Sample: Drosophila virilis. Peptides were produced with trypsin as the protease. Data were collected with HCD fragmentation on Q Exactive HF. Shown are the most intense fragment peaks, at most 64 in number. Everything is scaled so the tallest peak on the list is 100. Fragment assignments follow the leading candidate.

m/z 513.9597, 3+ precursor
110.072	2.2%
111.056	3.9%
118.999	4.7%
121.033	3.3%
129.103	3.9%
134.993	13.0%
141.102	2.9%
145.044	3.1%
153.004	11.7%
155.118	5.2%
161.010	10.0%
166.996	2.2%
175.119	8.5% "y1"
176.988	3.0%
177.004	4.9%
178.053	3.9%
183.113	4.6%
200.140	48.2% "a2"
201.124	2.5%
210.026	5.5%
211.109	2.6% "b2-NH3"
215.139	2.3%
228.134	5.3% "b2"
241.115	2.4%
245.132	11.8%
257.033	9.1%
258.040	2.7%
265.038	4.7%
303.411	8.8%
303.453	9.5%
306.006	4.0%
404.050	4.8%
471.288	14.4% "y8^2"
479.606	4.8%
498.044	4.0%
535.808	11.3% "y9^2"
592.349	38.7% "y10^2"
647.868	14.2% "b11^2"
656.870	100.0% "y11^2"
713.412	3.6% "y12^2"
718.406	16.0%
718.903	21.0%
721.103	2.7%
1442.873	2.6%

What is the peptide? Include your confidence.
1. NIELEVRNPTKAR - 0.99